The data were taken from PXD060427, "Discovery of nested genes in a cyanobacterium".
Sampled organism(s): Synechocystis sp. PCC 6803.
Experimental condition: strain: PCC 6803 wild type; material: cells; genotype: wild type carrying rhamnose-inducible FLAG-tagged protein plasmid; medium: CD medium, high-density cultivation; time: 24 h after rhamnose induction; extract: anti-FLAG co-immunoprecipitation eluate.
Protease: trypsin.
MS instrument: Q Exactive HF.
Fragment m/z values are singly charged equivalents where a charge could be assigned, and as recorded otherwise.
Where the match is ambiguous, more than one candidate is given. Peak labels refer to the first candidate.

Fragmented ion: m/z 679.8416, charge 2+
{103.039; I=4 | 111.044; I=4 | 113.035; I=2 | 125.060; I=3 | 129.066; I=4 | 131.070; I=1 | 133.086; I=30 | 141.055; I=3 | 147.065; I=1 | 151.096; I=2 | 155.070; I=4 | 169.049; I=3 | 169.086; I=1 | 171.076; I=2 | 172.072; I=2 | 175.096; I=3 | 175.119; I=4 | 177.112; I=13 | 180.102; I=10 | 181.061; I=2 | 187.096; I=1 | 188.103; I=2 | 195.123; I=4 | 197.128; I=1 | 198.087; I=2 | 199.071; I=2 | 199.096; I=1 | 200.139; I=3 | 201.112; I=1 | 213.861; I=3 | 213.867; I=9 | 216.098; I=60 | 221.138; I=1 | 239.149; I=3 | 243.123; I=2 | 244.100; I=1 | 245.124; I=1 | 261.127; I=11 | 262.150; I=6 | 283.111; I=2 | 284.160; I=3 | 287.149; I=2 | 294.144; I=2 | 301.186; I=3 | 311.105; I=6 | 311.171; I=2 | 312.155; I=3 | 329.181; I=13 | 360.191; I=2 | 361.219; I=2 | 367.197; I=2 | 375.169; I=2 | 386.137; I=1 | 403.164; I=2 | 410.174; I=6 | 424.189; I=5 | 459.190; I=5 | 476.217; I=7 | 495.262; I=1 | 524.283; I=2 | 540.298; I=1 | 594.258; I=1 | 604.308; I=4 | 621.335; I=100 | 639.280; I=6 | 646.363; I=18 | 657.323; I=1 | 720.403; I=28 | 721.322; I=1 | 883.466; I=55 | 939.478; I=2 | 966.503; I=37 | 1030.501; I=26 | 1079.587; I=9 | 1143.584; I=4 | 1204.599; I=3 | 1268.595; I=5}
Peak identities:
mz,ion
175.119,y1
262.150,y2
361.219,y3
524.283,y4
621.335,y5
311.171,y5++
720.403,y6
883.466,y7
1030.501,y8
1143.584,y9
216.098,b2
329.181,b3
476.217,b4
639.280,b5
245.124,y2-NH3
604.308,y5-NH3
966.503,y8-CH4SO
1079.587,y9-CH4SO
198.087,b2-H2O
199.071,b2-NH3
312.155,b3-NH3
459.190,b4-NH3
721.322,b6-NH3
188.103,a2
301.186,a3
197.128,internal VP
261.127,internal IM(+15.99)
283.111,internal M(+15.99)Y-CO
311.105,internal M(+15.99)Y
360.191,internal YVP
375.169,internal NIM(+15.99)
410.174,internal M(+15.99)YV
424.189,internal IM(+15.99)Y
Assignment: TNIM(+15.99)YVPYVSR, probability 0.99
Mods: oxidation on M4; Error: -1.0 ppm; Matched intensity: 71%; Bonds covered: 9 of 10; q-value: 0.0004; From protein: NAD(P)H-quinone oxidoreductase subunit H (ndhH, P27724); Protein positions: 59-69; Protein's organism: Synechocystis sp.; Precursor neutral mass: 1357.669 Da; Residues the ladder does not order: T1-N2